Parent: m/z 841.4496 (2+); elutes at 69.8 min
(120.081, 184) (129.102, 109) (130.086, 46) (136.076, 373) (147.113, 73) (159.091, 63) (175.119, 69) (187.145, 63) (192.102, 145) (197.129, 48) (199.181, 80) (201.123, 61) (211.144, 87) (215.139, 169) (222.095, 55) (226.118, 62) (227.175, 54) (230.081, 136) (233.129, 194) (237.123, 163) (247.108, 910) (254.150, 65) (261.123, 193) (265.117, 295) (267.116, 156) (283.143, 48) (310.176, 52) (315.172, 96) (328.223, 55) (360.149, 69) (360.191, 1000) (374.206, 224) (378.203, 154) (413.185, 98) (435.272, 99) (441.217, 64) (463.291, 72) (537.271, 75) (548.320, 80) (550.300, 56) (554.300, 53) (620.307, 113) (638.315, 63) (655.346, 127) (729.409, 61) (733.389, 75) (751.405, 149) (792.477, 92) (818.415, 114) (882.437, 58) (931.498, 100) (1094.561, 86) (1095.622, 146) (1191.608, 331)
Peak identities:
129.102 → y1-H2O
130.086 → y1-NH3
136.076 → immonium Y
147.113 → y1
187.145 → TL-CO internal
197.129 → TL-H2O internal
199.181 → LL-CO internal
211.144 → LP internal
215.139 → TL internal
227.175 → LL internal
233.129 → PY-CO internal
237.123 → a2
247.108 → b2-H2O
261.123 → PY internal
265.117 → b2
310.176 → y2
328.223 → TLL internal
360.191 → b3-H2O
374.206 → LPY internal
378.203 → b3
441.217 → y3
537.271 → y4-NH3
554.300 → y4
638.315 → y5-NH3
655.346 → y5
733.389 → b6-H2O
751.405 → b6
818.415 → y6
931.498 → y7
1094.561 → y8
1191.608 → y9
Peptide: YTLLPYLYTLMYK
Assignment confidence: 99%
Not ruled out: none in contention
Mods: none
Formula: C84H124N14O20S
Theoretical neutral mass: 1680.8837 Da
Error: +0.6 ppm
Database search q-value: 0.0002
From protein: Sucrase-isomaltase, intestinal (Mgam, A0A571BF69)
Taxon: Mus musculus
Residues the ladder does not order: Y1-T2

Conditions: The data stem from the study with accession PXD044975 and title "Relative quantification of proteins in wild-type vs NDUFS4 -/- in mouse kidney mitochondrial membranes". Species of origin: Mus musculus. The study examines how loss of complex I subunit NDUFS4, in a mouse model of Leigh syndrome, affects complex I structure, assembly and function. This dataset gives label-free relative quantification of proteins in kidney mitochondrial membranes from wild-type and ndufs4 knockout littermates, with repeated injections of one sample per genotype. Kidney mitochondrial membranes (20 µg) digested with trypsin in 0.5% deoxycholate for 48 h; deoxycholate removed by ethyl acetate extraction; nano C18 reverse-phase LC, 84 min gradient; Q Exactive Plus, HCD top-10 DDA, label-free. The sample: material: kidney mitochondrial membranes; genotype: wild type; health: healthy; time: age 4-5 weeks. The sample was digested using trypsin. Ion dissociation was performed by HCD.